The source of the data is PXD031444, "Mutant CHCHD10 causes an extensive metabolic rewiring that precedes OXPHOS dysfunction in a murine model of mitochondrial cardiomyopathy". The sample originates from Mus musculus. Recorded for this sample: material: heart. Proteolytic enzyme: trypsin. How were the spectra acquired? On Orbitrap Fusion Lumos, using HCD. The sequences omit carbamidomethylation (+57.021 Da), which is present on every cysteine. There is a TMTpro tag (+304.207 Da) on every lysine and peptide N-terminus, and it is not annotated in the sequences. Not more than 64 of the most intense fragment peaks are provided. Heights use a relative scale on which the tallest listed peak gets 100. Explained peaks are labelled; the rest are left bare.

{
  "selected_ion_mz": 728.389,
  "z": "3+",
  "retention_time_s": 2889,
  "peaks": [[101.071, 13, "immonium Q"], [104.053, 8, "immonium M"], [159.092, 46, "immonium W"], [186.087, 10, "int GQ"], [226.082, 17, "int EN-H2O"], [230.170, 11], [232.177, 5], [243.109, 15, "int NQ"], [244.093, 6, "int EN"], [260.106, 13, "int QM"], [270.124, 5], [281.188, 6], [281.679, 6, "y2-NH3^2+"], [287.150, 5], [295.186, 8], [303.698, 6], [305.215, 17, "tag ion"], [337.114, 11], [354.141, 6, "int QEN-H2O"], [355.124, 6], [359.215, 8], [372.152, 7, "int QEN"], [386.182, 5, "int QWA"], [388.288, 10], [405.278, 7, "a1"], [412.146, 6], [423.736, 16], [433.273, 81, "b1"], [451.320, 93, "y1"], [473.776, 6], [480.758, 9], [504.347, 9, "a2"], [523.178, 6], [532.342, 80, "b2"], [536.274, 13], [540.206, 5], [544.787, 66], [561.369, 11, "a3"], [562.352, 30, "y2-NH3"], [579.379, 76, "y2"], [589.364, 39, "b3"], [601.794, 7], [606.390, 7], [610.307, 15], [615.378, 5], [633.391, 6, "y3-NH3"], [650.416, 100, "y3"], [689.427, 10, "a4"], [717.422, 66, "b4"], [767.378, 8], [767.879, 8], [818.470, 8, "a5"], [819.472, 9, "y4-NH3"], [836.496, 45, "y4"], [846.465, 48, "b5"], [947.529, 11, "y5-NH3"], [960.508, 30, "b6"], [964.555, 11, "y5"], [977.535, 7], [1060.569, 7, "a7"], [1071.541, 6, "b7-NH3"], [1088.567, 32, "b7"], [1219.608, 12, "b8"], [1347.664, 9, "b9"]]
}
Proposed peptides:
1. QVGQENQMQWAQK - high
Mods: only the fixed ones
Formula: C82[13C]14H153N23[15N]4O28S
Calculated monoisotopic mass: 2182.1450 Da
Matched intensity: 79%
Bond coverage: 12 of 12
Protein: Maleylacetoacetate isomerase (Gstz1, Q9WVL0)
Observed mass: 2182.145 Da